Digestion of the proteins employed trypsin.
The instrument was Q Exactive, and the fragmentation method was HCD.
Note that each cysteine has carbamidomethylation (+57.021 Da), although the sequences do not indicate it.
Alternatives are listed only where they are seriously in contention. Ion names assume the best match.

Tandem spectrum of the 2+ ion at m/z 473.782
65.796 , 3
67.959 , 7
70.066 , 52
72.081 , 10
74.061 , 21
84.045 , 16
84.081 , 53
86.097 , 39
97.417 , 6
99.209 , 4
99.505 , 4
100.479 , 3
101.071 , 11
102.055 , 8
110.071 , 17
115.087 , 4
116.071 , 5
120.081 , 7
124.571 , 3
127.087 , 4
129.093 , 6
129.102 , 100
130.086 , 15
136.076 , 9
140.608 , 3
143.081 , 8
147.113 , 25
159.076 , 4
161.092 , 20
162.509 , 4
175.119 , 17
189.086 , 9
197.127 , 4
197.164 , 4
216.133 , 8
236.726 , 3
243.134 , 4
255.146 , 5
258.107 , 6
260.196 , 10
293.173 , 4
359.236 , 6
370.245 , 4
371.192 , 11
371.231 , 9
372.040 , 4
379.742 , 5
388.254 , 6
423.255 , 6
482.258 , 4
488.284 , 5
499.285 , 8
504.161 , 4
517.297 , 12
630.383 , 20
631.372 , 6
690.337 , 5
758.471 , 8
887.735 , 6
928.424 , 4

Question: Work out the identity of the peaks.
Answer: {"y1 +K": 147.11, "y2 +L": 260.20, "y3 +Q": 388.25, "y4 +E": 517.30, "y5 +L": 630.38, "y6 +K": 758.47, "y6++": 379.74, "y7++ +S": 423.26, "b2 +TS": 189.09, "y1-H2O": 129.10, "y1-NH3": 130.09, "y3-H2O": 370.25, "y3-NH3": 371.23, "y4-H2O": 499.29, "a1": 74.06, "a2": 161.09, "internal LEQ": 371.19, "immonium E-H2O": 84.05, "immonium K-NH3": 84.08, "immonium L/I": 86.10, "immonium Q": 101.07, "immonium E": 102.06}

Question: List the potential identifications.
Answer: TSKLEQLK
Assignment confidence: confident

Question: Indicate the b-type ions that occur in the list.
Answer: b2.

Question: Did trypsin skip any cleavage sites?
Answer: missed=1; after K3.

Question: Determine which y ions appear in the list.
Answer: y1, y2, y3, y4, y5, y6 and y7.

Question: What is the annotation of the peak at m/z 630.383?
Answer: That's y5 at m/z 630.383, in other words the last 5 residues (LEQLK), charge 1+.